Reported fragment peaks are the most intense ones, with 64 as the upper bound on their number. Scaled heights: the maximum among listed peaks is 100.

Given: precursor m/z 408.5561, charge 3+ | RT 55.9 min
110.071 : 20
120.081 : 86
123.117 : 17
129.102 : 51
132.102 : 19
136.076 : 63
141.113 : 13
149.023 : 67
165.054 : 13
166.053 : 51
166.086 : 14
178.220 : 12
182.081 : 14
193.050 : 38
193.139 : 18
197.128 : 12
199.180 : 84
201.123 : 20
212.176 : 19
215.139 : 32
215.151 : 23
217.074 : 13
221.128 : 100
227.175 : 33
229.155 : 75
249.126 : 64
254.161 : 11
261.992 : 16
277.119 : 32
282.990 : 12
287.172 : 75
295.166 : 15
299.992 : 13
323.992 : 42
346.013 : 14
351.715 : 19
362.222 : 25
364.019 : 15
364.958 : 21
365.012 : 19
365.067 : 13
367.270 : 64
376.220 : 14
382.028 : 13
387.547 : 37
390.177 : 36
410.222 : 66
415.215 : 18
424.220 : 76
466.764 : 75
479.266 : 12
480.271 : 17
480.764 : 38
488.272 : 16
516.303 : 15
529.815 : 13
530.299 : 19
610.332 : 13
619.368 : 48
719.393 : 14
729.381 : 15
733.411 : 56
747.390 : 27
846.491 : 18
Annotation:
| m/z | ion |
|---|---|
| 110.071 | immonium H |
| 120.081 | immonium F |
| 132.102 | y1 |
| 221.128 | a2 |
| 229.155 | y2 |
| 249.126 | b2 |
| 479.266 | y8-18^2 |
| 488.272 | y8^2 |
| 619.368 | y5 |
| 733.411 | y6 |
| 846.491 | y7 |
Interpretation: TFEINPRHPL
ID confidence: 99%
Monoisotopic mass: 1222.6459 Da; Precursor error: +0.5 ppm; Matched intensity: 25%; Cleavages seen: 6 of 9; Measured neutral mass: 1222.646 Da; Order not fixed by the main ion series: T1-F2, P6-H8

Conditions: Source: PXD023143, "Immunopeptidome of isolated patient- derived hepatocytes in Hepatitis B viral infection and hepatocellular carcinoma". The sample comes from Homo sapiens. Conditions of this sample: extract: HLA-I bound peptides (immunoprecipitation). Enzyme: none (no digestion step). The mass spectrometer used was Orbitrap Fusion Lumos, with HCD as the fragmentation method.